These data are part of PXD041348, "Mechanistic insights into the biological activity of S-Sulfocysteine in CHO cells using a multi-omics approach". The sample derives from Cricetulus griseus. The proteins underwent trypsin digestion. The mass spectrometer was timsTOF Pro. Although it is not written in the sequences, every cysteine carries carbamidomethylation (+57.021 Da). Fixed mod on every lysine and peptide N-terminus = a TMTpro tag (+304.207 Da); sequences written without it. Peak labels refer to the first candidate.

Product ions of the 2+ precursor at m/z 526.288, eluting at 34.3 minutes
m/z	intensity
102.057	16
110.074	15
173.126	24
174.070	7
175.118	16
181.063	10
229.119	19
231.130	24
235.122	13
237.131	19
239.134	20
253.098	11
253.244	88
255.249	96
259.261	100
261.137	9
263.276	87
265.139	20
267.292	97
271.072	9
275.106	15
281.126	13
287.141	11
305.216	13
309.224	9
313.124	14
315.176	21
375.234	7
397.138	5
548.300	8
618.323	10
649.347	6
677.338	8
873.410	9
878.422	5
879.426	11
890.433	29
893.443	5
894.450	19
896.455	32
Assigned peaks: 175.118 y_1; 305.216 whole tag; 375.234 y_3; 548.300 b_3; 618.323 y_6; 649.347 a_4; 677.338 b_4
Match: EGGESIR
Probability correct: 90%
Mods: only the fixed ones; Elemental formula: C37[13C]7H75N11[15N]2O16; Calculated monoisotopic mass: 1050.5630 Da; Share of listed intensity explained: 7%; Bonds covered: 4 of 6; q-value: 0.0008; Stretches of unproven order: S5-I6